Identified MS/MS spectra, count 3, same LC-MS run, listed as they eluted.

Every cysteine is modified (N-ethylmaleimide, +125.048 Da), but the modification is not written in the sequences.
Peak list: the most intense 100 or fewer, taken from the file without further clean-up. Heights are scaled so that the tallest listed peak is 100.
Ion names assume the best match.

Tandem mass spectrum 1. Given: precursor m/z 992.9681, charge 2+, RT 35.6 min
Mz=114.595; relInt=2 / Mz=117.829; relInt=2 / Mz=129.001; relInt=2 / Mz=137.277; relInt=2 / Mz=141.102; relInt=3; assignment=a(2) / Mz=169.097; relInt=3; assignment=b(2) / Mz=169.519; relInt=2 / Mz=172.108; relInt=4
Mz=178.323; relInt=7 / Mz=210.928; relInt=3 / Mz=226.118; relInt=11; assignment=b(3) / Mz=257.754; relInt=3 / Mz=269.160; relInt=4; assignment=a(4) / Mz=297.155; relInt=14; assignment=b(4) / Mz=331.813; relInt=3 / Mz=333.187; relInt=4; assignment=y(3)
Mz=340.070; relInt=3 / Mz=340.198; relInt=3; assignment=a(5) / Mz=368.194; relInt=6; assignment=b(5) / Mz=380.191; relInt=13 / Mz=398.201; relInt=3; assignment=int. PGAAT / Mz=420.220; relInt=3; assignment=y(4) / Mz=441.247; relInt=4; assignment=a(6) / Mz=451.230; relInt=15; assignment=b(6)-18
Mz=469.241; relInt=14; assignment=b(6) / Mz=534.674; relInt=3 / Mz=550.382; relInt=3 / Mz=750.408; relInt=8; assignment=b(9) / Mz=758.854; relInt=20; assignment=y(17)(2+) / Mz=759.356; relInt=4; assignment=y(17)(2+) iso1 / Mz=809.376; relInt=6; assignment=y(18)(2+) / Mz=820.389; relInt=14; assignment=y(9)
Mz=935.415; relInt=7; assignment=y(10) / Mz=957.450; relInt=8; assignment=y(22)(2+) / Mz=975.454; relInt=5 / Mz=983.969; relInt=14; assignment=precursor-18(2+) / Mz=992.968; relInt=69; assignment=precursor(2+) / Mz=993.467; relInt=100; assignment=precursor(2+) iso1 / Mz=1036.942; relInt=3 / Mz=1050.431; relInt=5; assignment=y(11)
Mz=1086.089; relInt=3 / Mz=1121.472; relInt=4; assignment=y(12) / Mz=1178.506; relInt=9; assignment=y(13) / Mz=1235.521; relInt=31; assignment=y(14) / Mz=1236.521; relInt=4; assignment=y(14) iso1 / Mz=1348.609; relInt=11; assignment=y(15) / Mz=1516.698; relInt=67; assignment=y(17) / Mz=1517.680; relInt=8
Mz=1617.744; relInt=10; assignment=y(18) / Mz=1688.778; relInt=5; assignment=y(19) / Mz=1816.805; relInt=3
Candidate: APGAATPALGGADDGASNASASR
Confidence: very strong, 99%

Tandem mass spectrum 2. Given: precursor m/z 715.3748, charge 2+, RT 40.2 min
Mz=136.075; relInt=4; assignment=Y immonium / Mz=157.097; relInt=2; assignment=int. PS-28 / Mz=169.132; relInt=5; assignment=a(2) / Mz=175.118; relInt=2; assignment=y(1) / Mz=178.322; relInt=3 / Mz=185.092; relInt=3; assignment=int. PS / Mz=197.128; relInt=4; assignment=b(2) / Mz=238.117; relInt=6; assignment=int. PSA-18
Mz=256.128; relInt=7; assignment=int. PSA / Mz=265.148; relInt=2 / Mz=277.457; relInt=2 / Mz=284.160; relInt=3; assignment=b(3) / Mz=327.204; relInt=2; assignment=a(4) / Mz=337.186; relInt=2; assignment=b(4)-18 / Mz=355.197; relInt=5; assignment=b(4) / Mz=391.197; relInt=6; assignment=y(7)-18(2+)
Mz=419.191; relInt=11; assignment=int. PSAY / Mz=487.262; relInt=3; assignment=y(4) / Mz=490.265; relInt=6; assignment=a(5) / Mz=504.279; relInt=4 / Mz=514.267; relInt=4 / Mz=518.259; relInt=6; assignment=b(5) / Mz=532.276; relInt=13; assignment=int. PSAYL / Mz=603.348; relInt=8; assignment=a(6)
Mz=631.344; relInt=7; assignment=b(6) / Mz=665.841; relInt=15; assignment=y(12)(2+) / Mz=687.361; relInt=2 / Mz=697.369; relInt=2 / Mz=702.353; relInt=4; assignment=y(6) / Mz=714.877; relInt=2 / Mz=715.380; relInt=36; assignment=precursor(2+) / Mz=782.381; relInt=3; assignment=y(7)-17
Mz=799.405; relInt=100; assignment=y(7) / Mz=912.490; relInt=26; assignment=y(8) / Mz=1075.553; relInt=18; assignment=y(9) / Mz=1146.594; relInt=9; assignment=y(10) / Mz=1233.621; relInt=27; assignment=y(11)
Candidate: VPSAYLPSQSPQR
Confidence: very strong, 99%

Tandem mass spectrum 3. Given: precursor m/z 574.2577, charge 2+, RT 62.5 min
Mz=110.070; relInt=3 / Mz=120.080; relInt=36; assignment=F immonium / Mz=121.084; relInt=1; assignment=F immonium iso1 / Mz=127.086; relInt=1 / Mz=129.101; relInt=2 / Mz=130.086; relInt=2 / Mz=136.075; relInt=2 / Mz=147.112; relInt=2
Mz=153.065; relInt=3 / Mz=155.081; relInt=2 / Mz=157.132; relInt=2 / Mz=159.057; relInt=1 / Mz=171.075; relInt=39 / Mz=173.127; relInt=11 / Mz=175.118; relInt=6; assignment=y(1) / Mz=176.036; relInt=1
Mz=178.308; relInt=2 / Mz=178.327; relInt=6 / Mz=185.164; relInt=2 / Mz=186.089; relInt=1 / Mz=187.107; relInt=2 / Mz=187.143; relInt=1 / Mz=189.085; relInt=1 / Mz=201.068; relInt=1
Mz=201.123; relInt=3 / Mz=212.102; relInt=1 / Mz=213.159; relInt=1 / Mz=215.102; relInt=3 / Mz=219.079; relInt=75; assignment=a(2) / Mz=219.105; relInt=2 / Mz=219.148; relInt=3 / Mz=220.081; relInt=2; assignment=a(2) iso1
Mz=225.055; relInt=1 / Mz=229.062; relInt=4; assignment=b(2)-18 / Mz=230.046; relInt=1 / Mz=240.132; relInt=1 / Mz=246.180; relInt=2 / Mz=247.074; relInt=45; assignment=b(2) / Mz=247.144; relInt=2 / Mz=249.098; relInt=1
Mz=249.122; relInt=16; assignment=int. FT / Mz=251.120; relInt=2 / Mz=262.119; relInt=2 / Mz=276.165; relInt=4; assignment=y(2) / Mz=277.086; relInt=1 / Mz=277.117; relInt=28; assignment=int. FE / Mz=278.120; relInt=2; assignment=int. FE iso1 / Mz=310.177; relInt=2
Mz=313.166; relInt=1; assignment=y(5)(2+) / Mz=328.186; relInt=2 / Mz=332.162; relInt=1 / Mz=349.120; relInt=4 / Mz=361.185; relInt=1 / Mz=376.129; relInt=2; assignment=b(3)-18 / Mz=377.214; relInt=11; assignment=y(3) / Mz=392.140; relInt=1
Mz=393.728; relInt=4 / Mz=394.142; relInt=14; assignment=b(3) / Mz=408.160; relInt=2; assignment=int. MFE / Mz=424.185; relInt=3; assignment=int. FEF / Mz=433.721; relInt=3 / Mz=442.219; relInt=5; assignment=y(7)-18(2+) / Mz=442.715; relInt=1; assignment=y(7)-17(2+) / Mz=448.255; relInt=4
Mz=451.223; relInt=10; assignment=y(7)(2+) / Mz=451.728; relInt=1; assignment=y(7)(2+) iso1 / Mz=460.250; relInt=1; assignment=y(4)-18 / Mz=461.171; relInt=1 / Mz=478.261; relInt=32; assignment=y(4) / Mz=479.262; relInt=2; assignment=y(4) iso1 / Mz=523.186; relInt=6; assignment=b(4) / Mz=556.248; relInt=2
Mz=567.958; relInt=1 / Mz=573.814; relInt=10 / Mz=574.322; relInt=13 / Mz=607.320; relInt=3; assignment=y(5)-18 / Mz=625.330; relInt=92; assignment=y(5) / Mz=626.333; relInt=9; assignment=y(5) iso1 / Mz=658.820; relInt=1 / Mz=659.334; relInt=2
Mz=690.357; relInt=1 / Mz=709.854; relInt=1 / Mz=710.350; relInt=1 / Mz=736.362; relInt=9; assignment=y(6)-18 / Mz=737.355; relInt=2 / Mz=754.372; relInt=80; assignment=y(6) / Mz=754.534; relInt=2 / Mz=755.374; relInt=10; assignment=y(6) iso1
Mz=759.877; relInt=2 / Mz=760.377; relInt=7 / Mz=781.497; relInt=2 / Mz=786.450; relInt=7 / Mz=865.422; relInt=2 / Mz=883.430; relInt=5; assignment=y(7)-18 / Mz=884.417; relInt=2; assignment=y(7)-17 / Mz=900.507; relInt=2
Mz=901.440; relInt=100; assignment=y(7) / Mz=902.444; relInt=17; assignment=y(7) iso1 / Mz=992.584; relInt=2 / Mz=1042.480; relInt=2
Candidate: DMFEFTTTR
Confidence: very strong, 99%

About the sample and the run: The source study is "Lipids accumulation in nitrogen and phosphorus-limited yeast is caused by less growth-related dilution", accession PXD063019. The study's record names Yarrowia lipolytica and Rhodotorula toruloides. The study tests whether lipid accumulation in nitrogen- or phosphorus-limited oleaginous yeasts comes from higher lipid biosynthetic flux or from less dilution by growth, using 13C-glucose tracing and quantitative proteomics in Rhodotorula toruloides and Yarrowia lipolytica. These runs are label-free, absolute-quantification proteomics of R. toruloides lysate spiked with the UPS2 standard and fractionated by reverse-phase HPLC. Sample conditions: strain: IFO0880; material: cells; method: label-free data-dependent acquisition, Orbitrap Fusion Lumos. Proteolysis was carried out with trypsin. Spectra were acquired by HCD fragmentation.